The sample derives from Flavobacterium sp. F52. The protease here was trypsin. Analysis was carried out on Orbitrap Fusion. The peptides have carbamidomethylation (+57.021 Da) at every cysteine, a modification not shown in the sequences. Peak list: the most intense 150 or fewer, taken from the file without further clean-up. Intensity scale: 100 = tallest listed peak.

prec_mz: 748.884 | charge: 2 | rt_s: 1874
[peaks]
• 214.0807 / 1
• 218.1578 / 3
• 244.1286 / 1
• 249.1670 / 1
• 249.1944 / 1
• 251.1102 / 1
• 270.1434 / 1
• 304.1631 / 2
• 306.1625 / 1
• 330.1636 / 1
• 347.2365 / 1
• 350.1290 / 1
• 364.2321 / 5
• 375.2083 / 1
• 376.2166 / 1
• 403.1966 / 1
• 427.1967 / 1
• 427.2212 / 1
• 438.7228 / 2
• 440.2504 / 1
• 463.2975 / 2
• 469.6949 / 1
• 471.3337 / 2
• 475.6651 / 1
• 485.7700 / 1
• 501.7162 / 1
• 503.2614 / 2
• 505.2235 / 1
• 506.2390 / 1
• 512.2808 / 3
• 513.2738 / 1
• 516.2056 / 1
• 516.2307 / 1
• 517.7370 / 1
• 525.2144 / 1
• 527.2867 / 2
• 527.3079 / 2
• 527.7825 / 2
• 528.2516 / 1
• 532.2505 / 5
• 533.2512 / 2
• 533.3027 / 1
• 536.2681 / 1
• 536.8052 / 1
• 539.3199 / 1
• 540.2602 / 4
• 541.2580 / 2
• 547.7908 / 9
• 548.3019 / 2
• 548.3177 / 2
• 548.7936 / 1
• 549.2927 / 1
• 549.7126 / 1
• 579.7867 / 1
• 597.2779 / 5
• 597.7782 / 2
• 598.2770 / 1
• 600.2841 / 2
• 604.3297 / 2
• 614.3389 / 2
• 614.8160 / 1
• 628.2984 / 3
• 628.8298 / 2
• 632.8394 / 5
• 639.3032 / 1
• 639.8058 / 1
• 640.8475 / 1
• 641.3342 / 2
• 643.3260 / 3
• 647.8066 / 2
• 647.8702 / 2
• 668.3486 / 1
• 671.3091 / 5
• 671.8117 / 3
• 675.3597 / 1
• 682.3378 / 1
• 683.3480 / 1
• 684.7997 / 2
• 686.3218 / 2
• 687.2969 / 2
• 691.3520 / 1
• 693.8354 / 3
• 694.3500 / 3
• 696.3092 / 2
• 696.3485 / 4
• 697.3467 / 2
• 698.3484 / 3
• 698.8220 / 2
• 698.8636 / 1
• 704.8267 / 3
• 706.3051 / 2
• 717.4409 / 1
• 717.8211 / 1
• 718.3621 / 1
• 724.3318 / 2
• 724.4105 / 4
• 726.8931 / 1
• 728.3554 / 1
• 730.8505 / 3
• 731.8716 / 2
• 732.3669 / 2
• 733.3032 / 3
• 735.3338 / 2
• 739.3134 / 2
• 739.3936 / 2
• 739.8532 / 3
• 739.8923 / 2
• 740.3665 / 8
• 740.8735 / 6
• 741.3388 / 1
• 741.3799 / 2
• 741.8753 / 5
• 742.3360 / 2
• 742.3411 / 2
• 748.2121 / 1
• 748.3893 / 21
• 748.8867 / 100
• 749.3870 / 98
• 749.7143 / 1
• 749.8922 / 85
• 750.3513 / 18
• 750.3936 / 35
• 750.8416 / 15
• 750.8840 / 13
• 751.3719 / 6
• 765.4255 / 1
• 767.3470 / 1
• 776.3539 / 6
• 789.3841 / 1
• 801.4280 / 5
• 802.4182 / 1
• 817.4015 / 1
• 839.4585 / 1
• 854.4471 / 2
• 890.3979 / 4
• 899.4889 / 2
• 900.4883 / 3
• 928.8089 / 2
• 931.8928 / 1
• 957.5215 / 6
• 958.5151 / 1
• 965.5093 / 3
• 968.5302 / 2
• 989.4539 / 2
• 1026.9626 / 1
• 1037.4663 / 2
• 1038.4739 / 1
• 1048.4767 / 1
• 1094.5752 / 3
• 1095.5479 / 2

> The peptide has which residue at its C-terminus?
The residue is arginine (R).

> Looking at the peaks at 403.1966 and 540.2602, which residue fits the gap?
The distance between the peaks is 137.0636, which fits the residue mass of histidine (H), 137.0589.

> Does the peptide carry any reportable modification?
Nope.

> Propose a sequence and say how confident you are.
TMGIHGVGVIPEMR (confidence 99%)

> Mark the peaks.
306.1625 is y2, 532.2505 is y4, 801.4280 is y7, 900.4883 is y8, 957.5215 is y9, 1094.5752 is y10, 547.7908 is y10²⁺, 604.3297 is y11²⁺, 632.8394 is y12²⁺, 698.3484 is y13²⁺, 403.1966 is b4, 540.2602 is b5, 597.2779 is b6, 696.3485 is b7, 965.5093 is b10, 628.2984 is y5-NH3, 668.3486 is a7, 739.8923 is parent-H2O²⁺, 740.3665 is parent-NH3²⁺, 748.8867 is parent²⁺, 533.2512 is y4 13C, 598.2770 is b6 13C, 697.3467 is b7 13C, 740.8735 is parent-NH3²⁺ 13C, 741.3799 is parent-NH3²⁺ 13C2, 749.3870 is parent²⁺ 13C, 749.8922 is parent²⁺ 13C2, 750.3936 is parent²⁺ 13C3

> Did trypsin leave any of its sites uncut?
It has none.